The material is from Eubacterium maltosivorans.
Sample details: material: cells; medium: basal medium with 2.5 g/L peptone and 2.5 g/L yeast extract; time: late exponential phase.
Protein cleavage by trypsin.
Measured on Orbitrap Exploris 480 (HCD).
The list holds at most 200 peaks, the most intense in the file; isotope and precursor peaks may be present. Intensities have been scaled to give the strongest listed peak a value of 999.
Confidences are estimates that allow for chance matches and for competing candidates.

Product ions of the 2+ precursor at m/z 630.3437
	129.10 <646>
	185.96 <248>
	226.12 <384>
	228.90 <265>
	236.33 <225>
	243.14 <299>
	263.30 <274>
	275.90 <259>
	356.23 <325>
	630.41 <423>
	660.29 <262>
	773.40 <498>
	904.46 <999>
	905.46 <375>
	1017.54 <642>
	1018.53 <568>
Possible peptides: {"NKLMDVIAAER": "90%"}
Mods: none
Formula: C53H94N16O17S
Monoisotopic mass: 1258.6704 Da
Error: +2.0 ppm
Backbone bonds with an ion: 3 of 10
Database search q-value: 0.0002
Protein's organism: Eubacterium maltosivorans
Precursor neutral mass: 1258.673 Da
Fragment ions:
- b_2-NH3, 226.12
- b_2, 243.14
- b_3, 356.23
- y_7, 773.40
- y_8, 904.46
- y_9, 1017.54
- y_9 iso1, 1018.53